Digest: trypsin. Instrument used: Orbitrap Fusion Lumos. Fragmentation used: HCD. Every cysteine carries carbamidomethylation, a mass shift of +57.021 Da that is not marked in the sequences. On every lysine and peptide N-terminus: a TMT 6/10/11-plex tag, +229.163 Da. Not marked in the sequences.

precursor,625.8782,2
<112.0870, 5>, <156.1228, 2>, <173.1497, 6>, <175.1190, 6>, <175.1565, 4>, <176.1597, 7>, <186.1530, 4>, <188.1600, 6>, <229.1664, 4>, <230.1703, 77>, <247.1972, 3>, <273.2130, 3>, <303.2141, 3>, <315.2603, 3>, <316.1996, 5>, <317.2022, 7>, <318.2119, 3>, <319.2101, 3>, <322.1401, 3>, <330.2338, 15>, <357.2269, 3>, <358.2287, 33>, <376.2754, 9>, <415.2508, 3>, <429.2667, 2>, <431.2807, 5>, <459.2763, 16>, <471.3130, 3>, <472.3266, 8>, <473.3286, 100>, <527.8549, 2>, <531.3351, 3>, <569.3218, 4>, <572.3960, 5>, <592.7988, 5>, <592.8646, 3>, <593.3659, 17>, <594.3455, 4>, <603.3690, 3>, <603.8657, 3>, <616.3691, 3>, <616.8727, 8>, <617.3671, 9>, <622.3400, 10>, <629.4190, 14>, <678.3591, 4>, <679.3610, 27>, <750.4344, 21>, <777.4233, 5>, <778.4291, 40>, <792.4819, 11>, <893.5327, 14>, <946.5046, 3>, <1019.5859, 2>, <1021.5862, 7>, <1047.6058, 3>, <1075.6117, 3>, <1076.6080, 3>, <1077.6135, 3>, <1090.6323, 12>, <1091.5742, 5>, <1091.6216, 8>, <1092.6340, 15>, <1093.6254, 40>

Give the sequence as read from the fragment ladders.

The neutral mass is 1249.742 Da for the 2+ precursor at m/z 625.8782.

Reading from the C-terminal end, the y series starts at water plus a proton (19.018):
y1 376.2754: +357.2576 = K(+229.16)
y2 473.3286: +97.0532 = P
y3 572.3960: +99.0674 = V
y4 629.4190: +57.0230 = G
y5 792.4819: +163.0629 = Y
y6 893.5327: +101.0508 = T
Difference between MH+ and the last y ion: 357.22 = Q with the terminal +229.16

In the b series, reading runs from the N-terminus and begins at a proton (1.007):
b1 358.2287: +357.2214 = Q with the terminal +229.16
b2 459.2763: +101.0476 = T
b3 622.3400: +163.0637 = Y
b4 679.3610: +57.0210 = G
b5 778.4291: +99.0681 = V
Whole peptide (MH+, less water) minus the last b ion: 454.31 = a gap consistent with K(+229.16) + P

Calculated mass 1249.744 Da; matched peptide QTYGVPK.

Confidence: 99%
Interpreted peaks:
376.2754 y1
473.3286 y2
572.3960 y3
629.4190 y4
792.4819 y5
893.5327 y6
358.2287 b1
459.2763 b2
622.3400 b3
679.3610 b4
778.4291 b5
330.2338 a1
431.2807 a2
594.3455 a3
750.4344 a5
616.8727 p-H2O^2
617.3671 p-NH3^2
322.1401 TYG internal
230.1703 cleaved tag